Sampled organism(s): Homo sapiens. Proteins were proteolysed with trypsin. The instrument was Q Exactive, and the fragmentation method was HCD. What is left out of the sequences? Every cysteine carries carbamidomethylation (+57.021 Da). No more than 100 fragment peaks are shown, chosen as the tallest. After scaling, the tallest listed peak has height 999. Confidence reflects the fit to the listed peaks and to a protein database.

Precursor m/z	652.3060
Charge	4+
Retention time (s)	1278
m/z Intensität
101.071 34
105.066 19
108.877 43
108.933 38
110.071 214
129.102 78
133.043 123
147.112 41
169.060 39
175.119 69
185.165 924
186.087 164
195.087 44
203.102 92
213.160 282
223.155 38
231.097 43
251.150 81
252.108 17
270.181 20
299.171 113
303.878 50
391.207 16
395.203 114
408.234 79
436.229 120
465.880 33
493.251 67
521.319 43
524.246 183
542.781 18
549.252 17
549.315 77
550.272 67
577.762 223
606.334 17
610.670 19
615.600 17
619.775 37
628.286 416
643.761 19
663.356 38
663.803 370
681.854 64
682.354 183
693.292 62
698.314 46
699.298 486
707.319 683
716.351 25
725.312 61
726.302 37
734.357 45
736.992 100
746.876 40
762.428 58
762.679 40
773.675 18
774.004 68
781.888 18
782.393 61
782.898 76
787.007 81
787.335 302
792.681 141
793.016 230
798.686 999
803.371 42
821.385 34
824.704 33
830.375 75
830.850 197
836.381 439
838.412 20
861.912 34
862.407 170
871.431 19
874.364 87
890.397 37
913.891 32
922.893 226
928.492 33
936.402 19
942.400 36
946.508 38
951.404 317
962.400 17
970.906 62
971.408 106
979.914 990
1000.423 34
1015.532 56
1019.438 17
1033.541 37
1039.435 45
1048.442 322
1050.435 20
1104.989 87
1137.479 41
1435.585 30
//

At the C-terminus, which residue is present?
Arginine (R).

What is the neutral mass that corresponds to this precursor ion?
Multiplying (m/z − 1.00728) by 4 gives a neutral mass of 2605.195 Da.

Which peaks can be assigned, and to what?
mz,ion
175.119,y1 +R
395.203,y3 +YG
524.246,y4 +Q[Deamidated]
726.302,y6 +SD
549.252,y9 2+ +TNR
577.762,y10 2+ +G
628.286,y11 2+ +T
663.803,y12 2+ +A
707.319,y13 2+ +S
787.335,y14 2+ +C
830.850,y15 2+ +S
874.364,y16 2+ +S
922.893,y17 2+ +P
615.600,y17 3+
951.404,y18 2+ +G
979.914,y19 2+ +G
1048.442,y20 2+ +H
699.298,y20 3+
1104.989,y21 2+ +L
736.992,y21 3+
798.686,y23 3+ +GQ
836.381,y24 3+ +L
213.160,b2 +VL
270.181,b3 +G
762.428,b8
946.508,b10 +PS
1033.541,b11 +S
1137.479,y10-NH3
619.775,y11-NH3 2+
698.314,y13-H2O 2+
913.891,y17-H2O 2+
942.400,y18-H2O 2+
970.906,y19-H2O 2+
971.408,y19-NH3 2+
1039.435,y20-H2O 2+
928.492,b10-H2O
1015.532,b11-H2O
185.165,a2
186.087,internal GQ
195.087,internal HG
223.155,internal LH-CO
251.150,internal LH
252.108,internal HGG
299.171,internal LGQ
436.229,internal GQLH
101.071,Imm-Q
110.071,Imm-H
133.043,Imm-C(cam)

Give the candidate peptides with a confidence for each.
  VLGQLHGGPSSCSATGTNRSDQ[Deamidated]YGR - 98%

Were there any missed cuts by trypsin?
1 (after R19).

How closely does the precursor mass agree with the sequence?
The calculated m/z comes out at 652.3058, for an error of +0.4 ppm.

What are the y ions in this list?
y1, y3, y4, y6, y9, y10, y11, y12, y13, y14, y15, y16, y17, y18, y19, y20, y21, y23 and y24.